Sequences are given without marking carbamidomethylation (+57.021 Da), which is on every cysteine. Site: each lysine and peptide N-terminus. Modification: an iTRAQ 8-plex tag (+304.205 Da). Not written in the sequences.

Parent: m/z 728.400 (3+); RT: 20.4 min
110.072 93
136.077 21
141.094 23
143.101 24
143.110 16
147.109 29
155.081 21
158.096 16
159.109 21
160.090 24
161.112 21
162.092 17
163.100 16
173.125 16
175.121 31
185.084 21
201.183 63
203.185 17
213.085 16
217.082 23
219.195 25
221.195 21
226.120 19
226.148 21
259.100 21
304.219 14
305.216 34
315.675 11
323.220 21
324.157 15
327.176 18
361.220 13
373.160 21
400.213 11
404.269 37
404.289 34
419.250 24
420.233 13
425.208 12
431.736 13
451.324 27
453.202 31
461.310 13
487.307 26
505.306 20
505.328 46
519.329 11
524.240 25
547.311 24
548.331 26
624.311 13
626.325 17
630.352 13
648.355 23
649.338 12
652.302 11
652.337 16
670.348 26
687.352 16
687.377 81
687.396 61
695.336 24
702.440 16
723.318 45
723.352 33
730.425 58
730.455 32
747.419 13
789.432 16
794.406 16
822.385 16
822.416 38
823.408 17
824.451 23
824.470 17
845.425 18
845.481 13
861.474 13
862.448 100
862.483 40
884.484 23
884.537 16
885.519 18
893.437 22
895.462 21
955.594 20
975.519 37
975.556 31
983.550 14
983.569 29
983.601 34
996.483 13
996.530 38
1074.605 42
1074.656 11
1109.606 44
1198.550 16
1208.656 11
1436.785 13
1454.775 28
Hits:
1) NQTVDLVLTAHPTQSVR (confident)
Elemental formula: C87[13C]7H159N28[15N]O30
Calculated mass: 2182.2013 Da
Share of listed intensity explained: 28%
Backbone bonds with an ion: 13 of 16
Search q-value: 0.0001
Measured neutral mass: 2182.178 Da
Fragment assignments: 110.072 (imm. H), 158.096 (y1-NH3+), 175.121 (y1+), 361.220 (y3+), 419.250 (b1+), 519.329 (a2+), 547.311 (b2+), 630.352 (b3-H2O+), 648.355 (b3+), 670.348 (y6-NH3+), 687.377 (y6+), 747.419 (b4+), 824.451 (y7+), 845.425 (b5-NH3+), 862.448 (b5+), 895.462 (y8+), 975.556 (b6+), 996.530 (y9+), 1074.605 (b7+), 1109.606 (y10+), 1208.656 (y11+), 1436.785 (y13+)

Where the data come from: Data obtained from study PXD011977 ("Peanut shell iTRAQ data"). The sample was taken from Arachis hypogaea. Conditions of this sample: run type: fraction series; material: shell; extract: high-pH reversed-phase peptide fraction; itraq channels: mixed treatment conditions. The proteins were cleaved with trypsin. Note that the instrument was TripleTOF 5600.